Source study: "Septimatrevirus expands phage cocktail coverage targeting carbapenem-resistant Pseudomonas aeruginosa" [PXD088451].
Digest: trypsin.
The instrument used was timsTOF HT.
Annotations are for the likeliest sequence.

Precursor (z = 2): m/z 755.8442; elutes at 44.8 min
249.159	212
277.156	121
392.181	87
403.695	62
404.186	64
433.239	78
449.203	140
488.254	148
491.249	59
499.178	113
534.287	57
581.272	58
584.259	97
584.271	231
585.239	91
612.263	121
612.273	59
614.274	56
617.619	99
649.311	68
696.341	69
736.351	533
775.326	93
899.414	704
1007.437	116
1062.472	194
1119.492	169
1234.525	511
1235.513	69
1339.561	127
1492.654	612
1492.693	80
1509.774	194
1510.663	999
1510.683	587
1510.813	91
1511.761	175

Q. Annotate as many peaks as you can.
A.
ion	m/z
y4	433.239
y5	534.287
y6	649.311
y7	736.351
y8	899.414
y9	1062.472
y10	1119.492
y11	1234.525
b2	277.156
b3	392.181
b4	449.203
b5	612.263
b6	775.326
a2	249.159
a5	584.271
prec	1510.663
internal DGYY	499.178

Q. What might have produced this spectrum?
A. YLDGYYSDTANTK
Conf.: 0.99

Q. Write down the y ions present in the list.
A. y4, y5, y6, y7, y8, y9, y10 and y11.

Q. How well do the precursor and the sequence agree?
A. We calculate m/z 755.8385, so the error is +7.6 ppm.

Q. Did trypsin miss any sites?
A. Missed cleavages: none.